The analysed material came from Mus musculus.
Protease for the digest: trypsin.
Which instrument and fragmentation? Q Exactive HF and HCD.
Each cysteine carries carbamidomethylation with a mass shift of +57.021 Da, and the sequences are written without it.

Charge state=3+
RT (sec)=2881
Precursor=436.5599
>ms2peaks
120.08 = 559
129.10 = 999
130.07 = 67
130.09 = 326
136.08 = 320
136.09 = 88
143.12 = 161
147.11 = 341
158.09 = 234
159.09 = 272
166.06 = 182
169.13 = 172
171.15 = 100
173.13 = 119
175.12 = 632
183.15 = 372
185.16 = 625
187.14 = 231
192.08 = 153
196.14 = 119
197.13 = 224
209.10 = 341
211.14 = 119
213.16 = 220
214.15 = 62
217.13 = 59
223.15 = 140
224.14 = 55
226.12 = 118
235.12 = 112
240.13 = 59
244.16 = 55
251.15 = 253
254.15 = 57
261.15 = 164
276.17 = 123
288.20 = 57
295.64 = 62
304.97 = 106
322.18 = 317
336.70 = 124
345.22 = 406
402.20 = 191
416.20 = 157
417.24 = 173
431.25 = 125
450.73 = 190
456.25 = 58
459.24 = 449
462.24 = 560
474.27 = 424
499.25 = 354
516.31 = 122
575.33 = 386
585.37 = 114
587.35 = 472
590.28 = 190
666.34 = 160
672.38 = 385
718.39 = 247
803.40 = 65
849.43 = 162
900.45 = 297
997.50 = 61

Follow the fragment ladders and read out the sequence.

The precursor m/z of 436.5599 at charge 3+ translates to a neutral mass of 1306.658 Da.

Reading the y ions from the C-terminus, with water plus a proton (19.018) as the start:
y1 175.12: +156.10 = R
y2 288.20: +113.08 = L/I
y3 345.22: +57.02 = G
y4 474.27: +129.05 = E
y5 587.35: +113.08 = L/I
y6 718.39: +131.04 = M
y7 849.43: +131.04 = M
MH+ - last y ion: 458.24 = an unassigned stretch

b ladder (N-terminus first), start = proton (1.007):
b2 209.10: +208.09 = a mass that would fit A + H
b3 322.18: +113.08 = L/I
b4 459.24: +137.06 = H
b5 590.28: +131.04 = M

Reading, N- to C-terminus: [208.09]LHMMLEGLR (unresolved stretches are given as masses). L stands for leucine or isoleucine, which have the same mass.

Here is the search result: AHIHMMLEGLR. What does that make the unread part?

208.09 Da is AH, whose residues add up to 208.096.
Whole peptide: calculated 1306.664 Da, measured 1306.658.

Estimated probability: 99%
Peak labels: 158.09 [y1-NH3]; 175.12 [y1]; 209.10 [b2]; 288.20 [y2]; 295.64 [b5++]; 322.18 [b3]; 345.22 [y3]; 431.25 [a4]; 456.25 [y4-H2O]; 459.24 [b4]; 474.27 [y4]; 587.35 [y5]; 590.28 [b5]; 718.39 [y6]; 849.43 [y7]